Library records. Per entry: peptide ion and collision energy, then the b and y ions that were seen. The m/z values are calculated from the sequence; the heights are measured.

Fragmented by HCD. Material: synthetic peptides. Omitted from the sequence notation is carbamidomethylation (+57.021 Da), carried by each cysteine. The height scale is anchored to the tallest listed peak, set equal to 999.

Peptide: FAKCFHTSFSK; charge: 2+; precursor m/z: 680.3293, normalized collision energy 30
147.113  450 y1
219.113  160 b2
234.145  370 y2
381.213  110 y3
468.245  190 y4
507.238  350 b4
569.293  290 y5
571.277  999 y9²⁺
606.795  519 y10²⁺
654.307  60 b5
706.352  280 y6
791.366  190 b6
853.420  330 y7
892.413  70 b7
1013.451  849 y8
1126.514  130 b9
1141.546  300 y9

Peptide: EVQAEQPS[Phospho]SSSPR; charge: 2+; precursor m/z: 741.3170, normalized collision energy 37
175.119  250 y1
229.118  90 b2
272.172  999 y2
357.177  230 b3
428.214  140 b4
797.319  410 y7
1036.398  80 b9
1125.457  100 y10

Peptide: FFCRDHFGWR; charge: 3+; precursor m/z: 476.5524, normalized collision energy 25
175.119  120 y1
283.148  70 y4²⁺
295.144  90 b2
351.677  110 y5²⁺
418.220  430 y3
432.185  500 b6²⁺
487.241  90 y7²⁺
505.719  200 b7²⁺
534.229  50 b8²⁺
565.288  400 y4
567.257  999 y8²⁺
640.791  829 y9²⁺
702.347  60 y5
726.303  110 b5
863.362  100 b6

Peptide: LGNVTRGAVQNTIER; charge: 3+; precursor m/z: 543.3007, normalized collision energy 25
171.113  180 b2
175.119  40 y1
285.156  150 b3
304.162  60 y2
316.672  10 y5²⁺
380.701  60 y6²⁺
384.224  50 b4
385.219  50 b8²⁺
417.246  110 y3
430.235  30 y7²⁺
434.754  60 b9²⁺
498.783  70 b10²⁺
518.293  120 y4
555.804  40 b11²⁺
572.315  50 y10²⁺
606.328  40 b12²⁺
622.839  579 y11²⁺
632.336  310 y5
641.373  10 b6
672.373  280 y12²⁺
698.394  20 b7
729.395  599 y13²⁺
757.905  999 y14²⁺
760.395  170 y6
769.432  120 b8
859.463  30 y7
868.500  110 b9
996.559  30 b10

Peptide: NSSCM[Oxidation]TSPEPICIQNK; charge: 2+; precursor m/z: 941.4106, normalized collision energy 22
147.113  20 y1
261.156  110 y2
389.214  220 y3
502.298  110 y4
596.180  90 b5
662.329  380 y5
697.228  90 b6
784.260  220 b7
797.357  280 y13²⁺
840.873  300 y14²⁺
872.466  709 y7
884.389  30 y15²⁺
1010.355  310 b9
1098.561  999 y9
1185.593  380 y10
1220.492  210 b11
1286.641  200 y11
1380.523  40 b12
1433.676  70 y12
1493.607  160 b13
1593.707  30 y13
1621.666  80 b14

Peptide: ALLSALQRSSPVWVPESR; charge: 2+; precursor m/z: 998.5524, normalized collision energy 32
175.119  370 y1
185.128  120 b2
262.151  999 y2
298.213  50 b3
385.245  60 b4
391.194  30 y3
456.282  110 b5
488.246  839 y4
569.366  60 b6
587.315  210 y5
650.344  50 y11²⁺
705.399  80 b13²⁺
714.373  30 y12²⁺
770.915  40 y13²⁺
773.394  160 y6
806.434  100 y14²⁺
849.950  80 y15²⁺
853.525  110 b8
872.462  30 y7
906.492  70 y16²⁺
940.557  60 b9
969.515  290 y8
1027.589  130 b10
1056.547  190 y9
1143.579  280 y10
1223.711  190 b12
1409.790  200 b13
1508.858  519 b14
1734.954  440 b16
1821.986  100 b17

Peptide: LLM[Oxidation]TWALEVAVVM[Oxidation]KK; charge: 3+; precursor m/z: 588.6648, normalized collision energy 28
147.113  50 y1
159.091  50 imm(W)
227.175  470 b2
261.159  20 y4²⁺
275.208  40 y2
310.694  20 y5²⁺
346.212  60 y6²⁺
374.211  80 b3
395.746  110 y7²⁺
422.243  60 y3
460.268  40 y8²⁺
475.258  40 b4
516.810  60 y9²⁺
521.312  170 y4
552.328  110 y10²⁺
620.380  210 y5
645.368  210 y11²⁺
661.338  30 b5
691.417  380 y6
695.892  440 y12²⁺
769.409  999 y13²⁺
790.486  180 y7
825.952  200 y14²⁺
845.459  40 b7
919.528  140 y8
974.502  80 b8
1032.612  90 y9
1103.649  80 y10
1289.729  30 y11
1390.776  10 y12

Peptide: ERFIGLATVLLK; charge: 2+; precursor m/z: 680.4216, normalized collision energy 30
147.113  555 y1
260.197  666 y2
373.281  333 y3
444.751  222 b8²⁺
494.285  111 b9²⁺
550.827  111 b10²⁺
615.900  333 y11²⁺
787.446  111 b7
888.494  444 b8
987.562  888 b9
1100.646  999 b10
1213.730  555 b11

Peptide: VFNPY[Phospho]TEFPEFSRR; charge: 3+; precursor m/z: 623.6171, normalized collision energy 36
175.119  282 y1
247.144  402 b2
283.164  109 y4²⁺
331.220  22 y2
361.187  76 b3
396.212  369 y6²⁺
418.252  65 y3
469.746  423 y7²⁺
534.267  185 y8²⁺
565.320  130 y4
584.791  510 y9²⁺
694.363  33 y5
706.306  282 y10²⁺
754.832  999 y11²⁺
791.416  489 y6
811.854  239 y12²⁺
885.388  22 y13²⁺
938.484  130 y7
1067.527  43 y8
1168.575  54 y9